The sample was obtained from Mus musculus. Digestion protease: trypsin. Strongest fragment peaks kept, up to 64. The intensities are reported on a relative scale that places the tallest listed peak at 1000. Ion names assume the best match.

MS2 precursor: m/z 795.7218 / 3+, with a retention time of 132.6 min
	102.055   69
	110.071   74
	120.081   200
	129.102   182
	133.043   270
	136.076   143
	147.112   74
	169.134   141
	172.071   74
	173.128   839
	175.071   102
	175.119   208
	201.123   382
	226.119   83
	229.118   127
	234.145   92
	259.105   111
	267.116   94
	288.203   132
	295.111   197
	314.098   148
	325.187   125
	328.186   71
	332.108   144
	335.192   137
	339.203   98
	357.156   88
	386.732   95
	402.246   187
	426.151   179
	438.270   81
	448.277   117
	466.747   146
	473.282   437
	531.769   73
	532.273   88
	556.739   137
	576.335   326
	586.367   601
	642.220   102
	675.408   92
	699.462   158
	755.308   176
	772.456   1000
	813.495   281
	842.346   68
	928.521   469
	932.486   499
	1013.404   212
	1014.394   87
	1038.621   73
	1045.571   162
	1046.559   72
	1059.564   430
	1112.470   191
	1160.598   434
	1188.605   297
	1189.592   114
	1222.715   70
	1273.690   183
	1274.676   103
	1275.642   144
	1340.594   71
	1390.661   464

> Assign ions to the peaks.
E immonium	102.055
F immonium	120.081
y(1)-H2O	129.102
C(cam) immonium	133.043
y(1)	147.112
y(2)	234.145
internal-SGN	259.105
a(2)	267.116
b(2)	295.111
internal-PVGA	325.187
internal-VID	328.186
y(3)	335.192
y(8)++	386.732
b(3)	426.151
internal-PVGAL	438.270
y(4)	448.277
y(9)++	466.747
y(6)	576.335
b(5)	642.220
y(7)	675.408
b(6)	755.308
y(8)	772.456
b(7)	842.346
y(9)	932.486
b(9)	1013.404
y(10)	1045.571
b(10)	1112.470
y(11)	1160.598
y(12)	1273.690
b(12)	1340.594

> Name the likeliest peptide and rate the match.
M[Oxidation]FMSELSGNVIDIC[Carbamidomethyl]PVGALTSK
Probability correct: 0.95
Also possible: MFM[Oxidation]SELSGNVIDIC[Carbamidomethyl]PVGALTSK, probability 0.05

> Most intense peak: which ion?
The signal at m/z 772.456 is annotated y(8): the last 8 residues (PVGALTSK), charge 1+.

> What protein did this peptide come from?
NADH-ubiquinone oxidoreductase 75 kDa subunit, mitochondrial (Ndufs1, Q91VD9), residues 213 to 234.